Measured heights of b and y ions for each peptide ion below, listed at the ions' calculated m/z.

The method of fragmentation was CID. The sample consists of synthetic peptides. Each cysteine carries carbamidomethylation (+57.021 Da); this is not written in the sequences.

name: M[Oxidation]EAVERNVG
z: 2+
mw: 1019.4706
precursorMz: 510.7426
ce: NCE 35
moz: [175.108, 277.085, 348.122, 423.692, 437.225, 445.252, 447.191, 473.227, 574.294, 576.233, 673.363, 732.334, 744.400, 846.377, 873.442]
rel: [20, 170, 270, 450, 40, 110, 180, 1000, 360, 50, 350, 50, 360, 140, 30]
assignment: ["y2", "b2", "b3", "b7^2+", "y8^2+", "y4", "b4", "b8^2+", "y5", "b5", "y6", "b6", "y7", "b7", "y8"]

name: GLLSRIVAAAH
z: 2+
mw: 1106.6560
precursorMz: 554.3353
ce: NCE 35
moz: [156.077, 227.114, 298.151, 369.188, 370.245, 371.229, 405.763, 412.741, 441.282, 468.257, 469.283, 476.801, 525.825, 527.330, 581.341, 640.414, 737.442, 739.482, 810.520, 824.474, 881.557, 937.558, 952.594]
rel: [30, 100, 60, 120, 20, 20, 20, 40, 50, 70, 80, 20, 910, 420, 30, 70, 10, 200, 140, 40, 300, 20, 1000]
assignment: ["y1", "y2", "y3", "y4", "b7^2+", "b4", "b8^2+", "y8^2+", "b9^2+", "y5", "y9^2+", "b10^2+", "y10^2+", "b5", "y6", "b6", "y7", "b7", "b8", "y8", "b9", "y9", "b10"]

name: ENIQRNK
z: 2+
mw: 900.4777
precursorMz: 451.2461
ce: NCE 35
moz: [147.113, 244.093, 261.156, 321.172, 329.703, 357.177, 378.193, 386.725, 417.257, 545.315, 641.337, 658.399, 755.379, 772.442]
rel: [174, 609, 130, 87, 261, 217, 217, 1000, 435, 609, 217, 739, 565, 87]
assignment: ["y1", "b2", "y2", "b5^2+", "y5^2+", "b3", "b6^2+", "y6^2+", "y3", "y4", "b5", "y5", "b6", "y6"]

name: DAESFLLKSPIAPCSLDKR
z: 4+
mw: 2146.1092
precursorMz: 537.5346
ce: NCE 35
moz: [187.071, 303.214, 316.114, 386.210, 415.220, 438.224, 452.742, 457.919, 473.742, 495.613, 496.258, 531.325, 578.811, 582.331, 611.341, 622.327, 654.356, 678.035, 685.372, 686.374, 776.383]
rel: [40, 20, 20, 60, 20, 30, 10, 40, 20, 20, 40, 10, 90, 40, 340, 50, 1000, 20, 20, 10, 10]
assignment: ["b2", "y2", "b3", "y10^3+", "y11^3+", "y7^2+", "b8^2+", "y12^3+", "y8^2+", "y13^3+", "b9^2+", "y4", "y10^2+", "y15^3+", "y16^3+", "y11^2+", "y17^3+", "y18^3+", "b13^2+", "y12^2+", "b7"]

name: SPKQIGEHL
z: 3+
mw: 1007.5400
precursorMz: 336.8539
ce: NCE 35
moz: [132.102, 157.097, 185.092, 221.126, 228.116, 269.161, 277.668, 284.658, 306.179, 313.187, 398.203, 412.735, 439.230, 441.246, 455.225, 461.261, 554.330, 568.309]
rel: [23, 47, 35, 58, 105, 58, 47, 140, 70, 93, 128, 198, 128, 419, 1000, 360, 35, 81]
assignment: ["y1", "b3^2+", "b2", "b4^2+", "y4^2+", "y2", "b5^2+", "y5^2+", "b6^2+", "b3", "y3", "y7^2+", "b8^2+", "b4", "y4", "y8^2+", "b5", "y5"]

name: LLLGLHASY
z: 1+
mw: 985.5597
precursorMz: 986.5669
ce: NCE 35
moz: [397.281, 477.209, 510.365, 590.293, 647.315, 718.461, 760.399, 805.493, 873.483]
rel: [20, 280, 30, 50, 680, 1000, 310, 770, 20]
assignment: ["b4", "y4", "b5", "y5", "y6", "b7", "y7", "b8", "y8"]